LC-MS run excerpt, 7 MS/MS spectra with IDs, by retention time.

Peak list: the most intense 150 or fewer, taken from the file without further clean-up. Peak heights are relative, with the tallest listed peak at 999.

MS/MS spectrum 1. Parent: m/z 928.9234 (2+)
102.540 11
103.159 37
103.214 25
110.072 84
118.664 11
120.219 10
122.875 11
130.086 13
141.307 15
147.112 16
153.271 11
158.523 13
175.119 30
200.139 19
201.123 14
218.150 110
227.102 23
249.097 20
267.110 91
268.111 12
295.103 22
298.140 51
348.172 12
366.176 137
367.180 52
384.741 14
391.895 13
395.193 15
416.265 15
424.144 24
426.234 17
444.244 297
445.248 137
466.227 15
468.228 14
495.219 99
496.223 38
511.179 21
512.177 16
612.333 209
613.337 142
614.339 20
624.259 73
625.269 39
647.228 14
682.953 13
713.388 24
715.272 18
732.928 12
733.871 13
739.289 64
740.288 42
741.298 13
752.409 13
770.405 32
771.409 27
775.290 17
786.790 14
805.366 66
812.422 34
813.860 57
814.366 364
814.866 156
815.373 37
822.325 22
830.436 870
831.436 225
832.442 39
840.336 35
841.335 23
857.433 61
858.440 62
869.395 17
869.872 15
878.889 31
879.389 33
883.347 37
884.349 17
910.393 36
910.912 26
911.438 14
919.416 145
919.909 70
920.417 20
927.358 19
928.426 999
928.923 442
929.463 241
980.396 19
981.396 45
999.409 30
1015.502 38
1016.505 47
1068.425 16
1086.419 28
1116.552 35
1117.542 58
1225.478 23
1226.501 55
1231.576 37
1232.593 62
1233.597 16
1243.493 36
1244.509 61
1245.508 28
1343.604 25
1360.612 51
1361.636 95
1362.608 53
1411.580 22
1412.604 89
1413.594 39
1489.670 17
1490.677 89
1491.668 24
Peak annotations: 147.112 = y1 +K | 218.150 = y2 +A | 444.244 = y4 +PE | 612.333 = y6 +PA | 713.388 = y7 +T | 770.405 = y8 +G | 857.433 = y9 +S | 1015.502 = y11 +SA | 1116.552 = y12 +T | 1231.576 = y13 +D | 1360.612 = y14 +E | 1489.670 = y15 +E | 813.860 = y16^2 +H | 366.176 = b3 +VEH | 495.219 = b4 +E | 624.259 = b5 +E | 739.289 = b6 +D | 840.336 = b7 +T | 1243.493 = b12 | 1411.580 = b14 +PA | 130.086 = y1-17 | 200.139 = y2-18 | 426.234 = y4-18 | 911.438 = y10-17 | 1343.604 = y14-17 | 869.872 = y17-17^2 | 822.325 = b7-18 | 980.396 = b9-18 | 1225.478 = b12-18 | 201.123 = a2 | 919.416 = p-17^2 | 227.102 = int PE | 249.097 = int EH-18 | 267.110 = int EH | 298.140 = int APE | 395.193 = int PAPE | 466.227 = int PAPEA | 511.179 = int HEED | 110.072 = Imm-H | 268.111 = int EH 13C | 367.180 = b3 13C | 445.248 = y4 13C | 496.223 = b4 13C | 512.177 = int HEED 13C | 613.337 = y6 13C | 614.339 = y6 13C2 | 625.269 = b5 13C | 740.288 = b6 13C | 741.298 = b6 13C2 | 771.409 = y8 13C | 814.366 = y16^2 13C | 814.866 = y16^2 13C2 | 815.373 = y16^2 13C3 | 841.335 = b7 13C | 858.440 = y9 13C | 981.396 = b9-18 13C | 1016.505 = y11 13C | 1490.677 = y15 13C | 1491.668 = y15 13C2
Rank 1: VEHEEDTSASGTPAPEAK as its M+2 isotope, probability 99%
Monoisotopic mass: 1853.8279 Da
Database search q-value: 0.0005

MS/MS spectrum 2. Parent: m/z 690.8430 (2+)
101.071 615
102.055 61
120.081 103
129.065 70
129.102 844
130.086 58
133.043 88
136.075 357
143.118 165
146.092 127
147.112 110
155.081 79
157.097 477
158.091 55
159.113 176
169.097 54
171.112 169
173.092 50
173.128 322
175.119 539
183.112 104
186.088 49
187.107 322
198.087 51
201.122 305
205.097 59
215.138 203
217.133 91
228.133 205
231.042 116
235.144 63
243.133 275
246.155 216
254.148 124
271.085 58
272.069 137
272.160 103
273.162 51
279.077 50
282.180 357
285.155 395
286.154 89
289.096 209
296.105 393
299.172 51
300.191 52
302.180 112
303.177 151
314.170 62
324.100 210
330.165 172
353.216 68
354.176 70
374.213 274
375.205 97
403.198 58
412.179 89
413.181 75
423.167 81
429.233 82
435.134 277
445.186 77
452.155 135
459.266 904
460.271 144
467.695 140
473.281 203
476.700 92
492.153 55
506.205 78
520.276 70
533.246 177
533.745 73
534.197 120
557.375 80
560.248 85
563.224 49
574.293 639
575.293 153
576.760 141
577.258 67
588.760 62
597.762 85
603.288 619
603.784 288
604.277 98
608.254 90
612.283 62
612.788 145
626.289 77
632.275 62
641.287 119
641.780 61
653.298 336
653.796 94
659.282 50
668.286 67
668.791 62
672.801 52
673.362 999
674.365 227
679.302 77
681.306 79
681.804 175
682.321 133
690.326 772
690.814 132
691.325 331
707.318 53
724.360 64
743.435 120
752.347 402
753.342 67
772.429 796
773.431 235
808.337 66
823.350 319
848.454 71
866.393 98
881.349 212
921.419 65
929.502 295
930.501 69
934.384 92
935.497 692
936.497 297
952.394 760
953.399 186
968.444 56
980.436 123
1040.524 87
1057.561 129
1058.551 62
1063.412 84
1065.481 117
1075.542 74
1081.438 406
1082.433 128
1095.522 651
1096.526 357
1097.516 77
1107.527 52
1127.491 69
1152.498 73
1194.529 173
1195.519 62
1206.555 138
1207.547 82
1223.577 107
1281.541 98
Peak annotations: 175.119 = y1 +R | 303.177 = y2 +Q | 459.266 = y4 +GV | 574.293 = y5 +D | 673.362 = y6 +V | 772.429 = y7 +V | 935.497 = y8 +Y | 1095.522 = y9 +C[+57.0215] | 1223.577 = y10 +Q | 157.097 = b2 +GV | 285.155 = b3 +Q | 445.186 = b4 +C[+57.0215] | 608.254 = b5 +Y | 707.318 = b6 +V | 921.419 = b8 +VD | 158.091 = y1-17 | 286.154 = y2-17 | 1206.555 = y10-17 | 603.288 = y10-18^2 | 129.102 = a2 | 314.170 = int VVD | 423.167 = int C[+57.0215]YV | 101.071 = Imm-Q | 133.043 = Imm-C(cam) | 136.075 = Imm-Y | 460.271 = y4 13C | 575.293 = y5 13C | 603.784 = y10-18^2 13C | 674.365 = y6 13C | 773.431 = y7 13C | 936.497 = y8 13C | 1096.526 = y9 13C
Rank 1: GVQC[+57.0215]YVVDGVQR as its M+1 isotope, probability 99%
Monoisotopic mass: 1378.6663 Da
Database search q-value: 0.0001

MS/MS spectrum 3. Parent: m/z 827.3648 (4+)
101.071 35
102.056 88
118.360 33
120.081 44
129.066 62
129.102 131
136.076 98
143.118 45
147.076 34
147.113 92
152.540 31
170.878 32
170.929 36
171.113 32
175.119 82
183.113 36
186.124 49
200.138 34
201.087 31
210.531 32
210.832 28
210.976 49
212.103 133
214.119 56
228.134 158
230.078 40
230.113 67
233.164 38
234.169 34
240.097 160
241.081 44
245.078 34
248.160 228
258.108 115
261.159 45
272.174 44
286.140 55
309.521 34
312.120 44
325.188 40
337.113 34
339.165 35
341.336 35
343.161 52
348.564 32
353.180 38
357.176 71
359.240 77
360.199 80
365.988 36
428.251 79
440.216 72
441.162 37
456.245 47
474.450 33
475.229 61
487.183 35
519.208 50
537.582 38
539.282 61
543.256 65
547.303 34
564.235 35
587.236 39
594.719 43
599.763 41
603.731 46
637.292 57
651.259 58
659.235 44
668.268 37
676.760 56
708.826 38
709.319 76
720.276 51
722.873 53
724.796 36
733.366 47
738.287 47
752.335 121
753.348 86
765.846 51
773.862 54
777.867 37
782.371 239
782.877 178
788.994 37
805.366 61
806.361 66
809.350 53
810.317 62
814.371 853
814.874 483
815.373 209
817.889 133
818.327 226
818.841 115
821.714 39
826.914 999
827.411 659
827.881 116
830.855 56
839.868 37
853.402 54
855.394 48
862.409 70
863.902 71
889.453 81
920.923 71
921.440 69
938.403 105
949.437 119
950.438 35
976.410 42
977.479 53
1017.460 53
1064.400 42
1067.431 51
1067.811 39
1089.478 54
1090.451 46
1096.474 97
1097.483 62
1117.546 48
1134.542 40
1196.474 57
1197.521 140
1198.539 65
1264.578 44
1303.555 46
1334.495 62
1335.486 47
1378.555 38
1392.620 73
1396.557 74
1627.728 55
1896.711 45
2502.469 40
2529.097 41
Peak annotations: 147.113 = y1 +K | 248.160 = y2 +T | 1089.478 = y9 | 1303.555 = y11 +DV | 708.826 = y12^2 +L | 765.846 = y13^2 +N | 1627.728 = y14 +P | 814.371 = y14^2 | 543.256 = y14^3 | 863.902 = y15^2 +V | 920.923 = y16^2 +N | 977.479 = y17^2 +L | 258.108 = b2 +EQ | 487.183 = b4 +ND | 738.287 = b6 +NH | 676.760 = b11^2 | 839.868 = b14^2 +LNV | 129.102 = y1-18 | 782.371 = y14-64^2 | 805.366 = y14-18^2 | 855.394 = y15-17^2 | 240.097 = b2-18 | 241.081 = b2-17 | 720.276 = b6-18 | 603.731 = b10-17^2 | 1334.495 = b11-18 | 724.796 = b12-17^2 | 830.855 = b14-18^2 | 102.056 = a1 | 230.113 = a2 | 325.188 = int PNL | 339.165 = int ELN-18 | 343.161 = int NLD | 357.176 = int ELN | 440.216 = int PNLD | 456.245 = int ELNV | 539.282 = int PNLDV | 101.071 = Imm-Q | 782.877 = y14-64^2 13C | 814.874 = y14^2 13C | 815.373 = y14^2 13C2 | 1335.486 = b11-18 13C
Rank 1: EQNDNHQQNDELNVPNLDVNHNVDM[+15.9949]DTK as its M+1 isotope, probability 85%
Monoisotopic mass: 3304.4287 Da
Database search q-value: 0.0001

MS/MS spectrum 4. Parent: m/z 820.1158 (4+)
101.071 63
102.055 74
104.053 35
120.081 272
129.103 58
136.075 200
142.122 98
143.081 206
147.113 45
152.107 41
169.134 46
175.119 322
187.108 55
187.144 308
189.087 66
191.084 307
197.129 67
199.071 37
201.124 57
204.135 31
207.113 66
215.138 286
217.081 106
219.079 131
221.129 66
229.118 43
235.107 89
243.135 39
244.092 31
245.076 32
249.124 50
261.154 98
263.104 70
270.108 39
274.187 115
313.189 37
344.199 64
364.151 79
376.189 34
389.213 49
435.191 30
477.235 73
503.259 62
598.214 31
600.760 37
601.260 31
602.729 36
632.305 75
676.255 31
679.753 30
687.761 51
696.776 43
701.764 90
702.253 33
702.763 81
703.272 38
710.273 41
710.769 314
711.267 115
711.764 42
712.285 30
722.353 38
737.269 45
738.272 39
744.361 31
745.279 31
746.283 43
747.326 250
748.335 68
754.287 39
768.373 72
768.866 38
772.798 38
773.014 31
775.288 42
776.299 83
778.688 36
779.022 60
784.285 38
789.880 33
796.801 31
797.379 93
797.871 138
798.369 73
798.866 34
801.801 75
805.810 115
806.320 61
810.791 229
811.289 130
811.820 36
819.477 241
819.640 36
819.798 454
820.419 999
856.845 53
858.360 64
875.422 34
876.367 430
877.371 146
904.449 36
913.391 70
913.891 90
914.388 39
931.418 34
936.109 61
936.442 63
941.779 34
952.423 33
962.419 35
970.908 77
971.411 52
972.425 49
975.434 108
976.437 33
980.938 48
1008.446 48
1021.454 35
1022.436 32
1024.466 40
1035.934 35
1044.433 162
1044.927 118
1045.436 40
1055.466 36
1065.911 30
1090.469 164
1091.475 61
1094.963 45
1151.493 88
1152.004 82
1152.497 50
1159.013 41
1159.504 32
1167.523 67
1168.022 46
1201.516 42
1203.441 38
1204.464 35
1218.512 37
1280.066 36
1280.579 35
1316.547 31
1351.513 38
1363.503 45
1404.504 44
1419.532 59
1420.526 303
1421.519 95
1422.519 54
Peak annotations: 147.113 = y1 +K | 204.135 = y2 +G | 261.154 = y3 +G | 389.213 = y4 +Q | 503.259 = y5 +N | 632.305 = y6 +E | 747.326 = y7 +D | 876.367 = y8 +E | 975.434 = y9 +V | 1090.469 = y10 +D | 1218.512 = y11 +Q | 980.938 = y18^2 | 1021.454 = y27^3 | 215.138 = b2 +LT | 477.235 = b4 +FD | 1316.547 = b11 | 1151.493 = b20^2 | 129.103 = y1-18 | 187.108 = y2-17 | 858.360 = y8-18 | 1201.516 = y11-17 | 600.760 = y11-18^2 | 197.129 = b2-18 | 344.199 = b3-18 | 970.908 = b17-17^2 | 187.144 = a2 | 364.151 = int TFD | 376.189 = int FDL | 101.071 = Imm-Q | 102.055 = Imm-E | 120.081 = Imm-F | 601.260 = y11-18^2 13C | 748.335 = y7 13C | 877.371 = y8 13C | 971.411 = b17-17^2 13C | 976.437 = y9 13C | 1091.475 = y10 13C | 1152.004 = b20^2 13C | 1152.497 = b20^2 13C2
Rank 1: LTFDLEDTDEHPKTEDATQDVEDENQGGK as its M+1 isotope, probability 90%
Monoisotopic mass: 3275.4226 Da
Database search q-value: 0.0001

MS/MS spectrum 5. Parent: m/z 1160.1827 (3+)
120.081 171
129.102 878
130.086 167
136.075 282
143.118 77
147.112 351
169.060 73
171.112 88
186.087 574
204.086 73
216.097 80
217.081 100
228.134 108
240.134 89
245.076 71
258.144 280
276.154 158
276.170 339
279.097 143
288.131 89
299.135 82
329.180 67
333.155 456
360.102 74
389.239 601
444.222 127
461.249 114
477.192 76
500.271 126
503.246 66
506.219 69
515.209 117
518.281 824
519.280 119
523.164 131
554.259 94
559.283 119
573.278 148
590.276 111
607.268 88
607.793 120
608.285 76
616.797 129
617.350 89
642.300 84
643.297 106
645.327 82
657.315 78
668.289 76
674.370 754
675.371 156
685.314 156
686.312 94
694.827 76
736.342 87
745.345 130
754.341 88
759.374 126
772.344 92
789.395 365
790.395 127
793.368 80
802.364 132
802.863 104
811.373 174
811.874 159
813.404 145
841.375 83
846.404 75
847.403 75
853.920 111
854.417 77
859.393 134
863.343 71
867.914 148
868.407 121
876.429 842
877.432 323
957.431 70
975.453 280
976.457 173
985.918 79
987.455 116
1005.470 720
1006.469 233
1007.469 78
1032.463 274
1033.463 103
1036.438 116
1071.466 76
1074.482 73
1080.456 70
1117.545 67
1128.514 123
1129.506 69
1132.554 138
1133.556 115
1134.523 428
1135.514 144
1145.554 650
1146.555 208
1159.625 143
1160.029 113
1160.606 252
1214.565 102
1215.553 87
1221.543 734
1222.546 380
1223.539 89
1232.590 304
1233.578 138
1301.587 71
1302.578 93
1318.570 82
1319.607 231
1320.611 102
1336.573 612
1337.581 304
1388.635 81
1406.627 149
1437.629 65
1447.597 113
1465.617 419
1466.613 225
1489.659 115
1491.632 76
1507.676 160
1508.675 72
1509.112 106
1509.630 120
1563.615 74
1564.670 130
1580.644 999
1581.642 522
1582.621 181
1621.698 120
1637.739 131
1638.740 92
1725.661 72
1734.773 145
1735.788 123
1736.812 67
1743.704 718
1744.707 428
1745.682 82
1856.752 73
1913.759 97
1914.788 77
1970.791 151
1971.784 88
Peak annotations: 147.112 = y1 +K | 276.154 = y2 +E | 389.239 = y3 +L | 518.281 = y4 +E | 617.350 = y5 +V | 674.370 = y6 +G | 789.395 = y7 +D | 876.429 = y8 +S | 1005.470 = y9 +E | 503.246 = y9^2 | 1134.523 = y10 +E | 1221.543 = y11 +S | 1336.573 = y12 +D | 1465.617 = y13 +E | 1580.644 = y14 +D | 1743.704 = y15 +Y | 985.918 = y18^2 +GGL | 1036.438 = y19^2 +T | 186.087 = b2 +AN | 333.155 = b3 +F | 461.249 = b4 +K | 645.327 = b6 +PS | 759.374 = b7 +N | 846.404 = b8 +S | 975.453 = b9 +E | 1032.463 = b10 +G | 1145.554 = b11 +L | 573.278 = b11^2 | 1232.590 = b12 +S | 616.797 = b12^2 | 1319.607 = b13 +S | 1406.627 = b14 +S | 1507.676 = b15 +T | 754.341 = b15^2 | 811.373 = b17^2 +GG | 867.914 = b18^2 +L | 1071.466 = b21^2 +YDE | 129.102 = y1-18 | 130.086 = y1-17 | 258.144 = y2-18 | 500.271 = y4-18 | 329.180 = y6-17^2 | 859.393 = y8-17 | 987.455 = y9-18 | 1318.570 = y12-18 | 1447.597 = y13-18 | 1563.615 = y14-17 | 863.343 = y15-18^2 | 1564.670 = y30-17^2 | 1637.739 = y31-18^2 | 169.060 = b2-17 | 444.222 = b4-17 | 957.431 = b9-18 | 1128.514 = b11-17 | 1214.565 = b12-18 | 1215.553 = b12-17 | 607.793 = b12-18^2 | 608.285 = b12-17^2 | 1301.587 = b13-18 | 1302.578 = b13-17 | 1388.635 = b14-18 | 694.827 = b14-18^2 | 745.345 = b15-18^2 | 802.364 = b17-18^2 | 143.118 = int GL-28 | 171.112 = int GL | 216.097 = int TGG | 217.081 = int SE | 228.134 = int GGL | 245.076 = int DE | 276.170 = int FK | 279.097 = int YD | 299.135 = int PSN | 360.102 = int DED | 515.209 = int PSNSE | 523.164 = int YDED | 120.081 = Imm-F | 136.075 = Imm-Y | 519.280 = y4 13C | 675.371 = y6 13C | 790.395 = y7 13C | 802.863 = b17-18^2 13C | 811.874 = b17^2 13C | 847.403 = b8 13C | 877.432 = y8 13C | 976.457 = b9 13C | 1006.469 = y9 13C | 1007.469 = y9 13C2 | 1033.463 = b10 13C | 1146.555 = b11 13C | 1222.546 = y11 13C | 1223.539 = y11 13C2 | 1320.611 = b13 13C | 1337.581 = y12 13C | 1466.613 = y13 13C | 1508.675 = b15 13C | 1581.642 = y14 13C | 1744.707 = y15 13C
Rank 1: ANFKPSNSEGLSSSTGGLYDEDSEESDGVELEK as its M+1 isotope, probability 99%
Monoisotopic mass: 3476.5227 Da
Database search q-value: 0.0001

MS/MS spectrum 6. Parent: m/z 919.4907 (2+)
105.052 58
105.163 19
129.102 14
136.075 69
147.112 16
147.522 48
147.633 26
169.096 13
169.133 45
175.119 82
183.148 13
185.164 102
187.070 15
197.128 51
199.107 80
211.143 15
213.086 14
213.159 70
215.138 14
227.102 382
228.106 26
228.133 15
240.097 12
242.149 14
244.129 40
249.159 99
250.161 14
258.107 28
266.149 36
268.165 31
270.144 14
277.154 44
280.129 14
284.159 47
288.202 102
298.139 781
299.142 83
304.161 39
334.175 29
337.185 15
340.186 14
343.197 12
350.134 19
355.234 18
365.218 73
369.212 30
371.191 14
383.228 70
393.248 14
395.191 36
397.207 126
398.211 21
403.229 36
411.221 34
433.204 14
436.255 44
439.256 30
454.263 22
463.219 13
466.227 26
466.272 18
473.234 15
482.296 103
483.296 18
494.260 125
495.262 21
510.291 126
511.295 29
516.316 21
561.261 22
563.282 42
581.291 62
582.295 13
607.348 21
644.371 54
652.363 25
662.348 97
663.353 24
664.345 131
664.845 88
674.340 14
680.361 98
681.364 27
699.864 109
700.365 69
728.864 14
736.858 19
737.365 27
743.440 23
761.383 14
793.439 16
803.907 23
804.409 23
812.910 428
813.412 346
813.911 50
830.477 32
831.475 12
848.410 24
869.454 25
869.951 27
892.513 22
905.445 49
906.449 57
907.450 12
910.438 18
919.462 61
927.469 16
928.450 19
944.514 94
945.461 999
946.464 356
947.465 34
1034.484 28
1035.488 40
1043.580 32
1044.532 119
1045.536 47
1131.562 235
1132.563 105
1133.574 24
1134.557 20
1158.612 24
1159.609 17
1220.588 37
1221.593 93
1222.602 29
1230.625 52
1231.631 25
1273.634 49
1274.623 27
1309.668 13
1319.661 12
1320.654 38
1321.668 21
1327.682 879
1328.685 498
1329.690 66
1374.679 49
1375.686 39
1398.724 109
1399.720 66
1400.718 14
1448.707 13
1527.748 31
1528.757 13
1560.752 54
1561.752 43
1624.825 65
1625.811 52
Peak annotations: 175.119 = y1 +R | 304.161 = y2 +E | 433.204 = y3 +E | 561.261 = y4 +Q | 674.340 = y5 +L | 761.383 = y6 +S | 848.410 = y7 +S | 945.461 = y8 +P | 473.234 = y8^2 | 1044.532 = y9 +V | 1131.562 = y10 +S | 1230.625 = y11 +V | 1327.682 = y12 +P | 664.345 = y12^2 | 1398.724 = y13 +A | 699.864 = y13^2 | 1624.825 = y15 +PE | 812.910 = y15^2 | 869.454 = y16^2 +L | 213.159 = b2 +VL | 439.256 = b4 +PE | 510.291 = b5 +A | 607.348 = b6 +P | 793.439 = b8 +VS | 892.513 = b9 +V | 1309.668 = y12-18 | 803.907 = y15-18^2 | 185.164 = a2 | 482.296 = a5 | 169.096 = int AP | 169.133 = int PV-28 | 183.148 = int LP-28 | 197.128 = int PV | 199.107 = int PE-28 | 211.143 = int LP | 227.102 = int PE | 240.097 = int QE-18 | 242.149 = int LQ | 258.107 = int QE | 266.149 = int PVS-18 | 268.165 = int APV | 280.129 = int PEA-18 | 284.159 = int PVS | 298.139 = int PEA | 340.186 = int LPE | 371.191 = int LQE | 383.228 = int PVSV | 395.191 = int PEAP | 397.207 = int EAPV | 411.221 = int LPEA | 494.260 = int PEAPV | 581.291 = int PEAPVS | 228.106 = int PE 13C | 299.142 = int PEA 13C | 398.211 = int EAPV 13C | 483.296 = a5 13C | 495.262 = int PEAPV 13C | 511.295 = b5 13C | 582.295 = int PEAPVS 13C | 664.845 = y12^2 13C | 700.365 = y13^2 13C | 804.409 = y15-18^2 13C | 813.412 = y15^2 13C | 813.911 = y15^2 13C2 | 869.951 = y16^2 13C | 946.464 = y8 13C | 947.465 = y8 13C2 | 1045.536 = y9 13C | 1132.563 = y10 13C | 1133.574 = y10 13C2 | 1231.631 = y11 13C | 1328.685 = y12 13C | 1329.690 = y12 13C2 | 1399.720 = y13 13C | 1400.718 = y13 13C2
Rank 1: VLPEAPVSVPSSLQEER as its M+1 isotope, probability 99%
Monoisotopic mass: 1835.9629 Da
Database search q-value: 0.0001

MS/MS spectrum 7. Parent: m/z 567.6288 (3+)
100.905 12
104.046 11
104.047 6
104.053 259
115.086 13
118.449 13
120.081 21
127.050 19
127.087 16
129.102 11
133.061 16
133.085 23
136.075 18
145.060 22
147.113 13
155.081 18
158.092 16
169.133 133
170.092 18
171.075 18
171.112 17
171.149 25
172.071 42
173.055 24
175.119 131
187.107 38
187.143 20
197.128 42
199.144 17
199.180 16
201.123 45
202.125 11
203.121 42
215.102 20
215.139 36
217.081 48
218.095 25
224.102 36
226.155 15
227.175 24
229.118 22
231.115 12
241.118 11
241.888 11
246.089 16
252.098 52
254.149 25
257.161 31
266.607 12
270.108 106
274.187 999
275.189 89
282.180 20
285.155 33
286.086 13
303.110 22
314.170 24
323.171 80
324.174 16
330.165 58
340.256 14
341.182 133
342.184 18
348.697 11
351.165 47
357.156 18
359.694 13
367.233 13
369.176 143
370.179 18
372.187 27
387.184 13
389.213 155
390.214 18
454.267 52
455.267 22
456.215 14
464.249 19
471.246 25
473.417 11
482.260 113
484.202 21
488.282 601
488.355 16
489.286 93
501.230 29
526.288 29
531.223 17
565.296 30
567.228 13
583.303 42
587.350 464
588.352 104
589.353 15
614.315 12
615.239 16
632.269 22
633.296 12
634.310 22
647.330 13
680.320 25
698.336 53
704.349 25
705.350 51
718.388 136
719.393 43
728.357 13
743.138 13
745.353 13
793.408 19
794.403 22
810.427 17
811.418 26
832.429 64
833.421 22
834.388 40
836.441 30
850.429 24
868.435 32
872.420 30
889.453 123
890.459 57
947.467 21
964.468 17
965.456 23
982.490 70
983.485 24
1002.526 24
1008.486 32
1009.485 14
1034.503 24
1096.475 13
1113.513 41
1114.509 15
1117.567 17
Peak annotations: 175.119 = y1 +R | 274.187 = y2 +V | 389.213 = y3 +D | 488.282 = y4 +V | 587.350 = y5 +V | 718.388 = y6 +M | 359.694 = y6^2 | 832.429 = y7 +N | 889.453 = y8 +G | 1117.567 = y10 +DL | 173.055 = b2 +DG | 270.108 = b3 +P | 369.176 = b4 +V | 482.260 = b5 +I | 583.303 = b6 +T | 698.336 = b7 +D | 811.418 = b8 +L | 868.435 = b9 +G | 982.490 = b10 +N | 1113.513 = b11 +M | 158.092 = y1-17 | 257.161 = y2-17 | 372.187 = y3-17 | 872.420 = y8-17 | 252.098 = b3-18 | 351.165 = b4-18 | 464.249 = b5-18 | 565.296 = b6-18 | 680.320 = b7-18 | 793.408 = b8-18 | 850.429 = b9-18 | 964.468 = b10-18 | 965.456 = b10-17 | 145.060 = a2 | 341.182 = a4 | 454.267 = a5 | 127.087 = int GP-28 | 155.081 = int GP | 169.133 = int PV-28 | 171.112 = int LG | 171.149 = int VV-28 | 172.071 = int GN | 187.107 = int VD-28 | 187.143 = int IT-28 | 197.128 = int PV | 199.144 = int VV | 201.123 = int DL-28 | 203.121 = int MV-28 | 215.102 = int VD | 215.139 = int IT | 217.081 = int TD | 218.095 = int NM-28 | 229.118 = int DL | 231.115 = int MV | 246.089 = int NM | 254.149 = int GPV | 285.155 = int LGN | 303.110 = int GNM | 314.170 = int VVD | 330.165 = int ITD | 367.233 = int GPVI | 387.184 = int TDLG | 526.288 = int PVITD | 104.053 = Imm-M | 202.125 = int DL-28 13C | 275.189 = y2 13C | 342.184 = a4 13C | 370.179 = b4 13C | 390.214 = y3 13C | 455.267 = a5 13C | 489.286 = y4 13C | 588.352 = y5 13C | 589.353 = y5 13C2 | 719.393 = y6 13C | 890.459 = y8 13C | 1114.509 = b11 13C
Rank 1: DGPVITDLGNMVVDVR as its M+1 isotope, probability 99%
Monoisotopic mass: 1698.8611 Da
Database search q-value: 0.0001

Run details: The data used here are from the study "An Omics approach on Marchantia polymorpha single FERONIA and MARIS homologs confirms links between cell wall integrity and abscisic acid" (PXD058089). Source organism: Marchantia polymorpha. Sample conditions: run type: fraction series; material: thallus with rhizoids; pooled conditions: Tak-1, Tak-2, Mpfer-1, Mpmri-1; extract: strong cation exchange fractionation; fraction: SCX fraction 5. Digestion was done with trypsin. Fragmentation by HCD; spectra measured on Q Exactive Plus.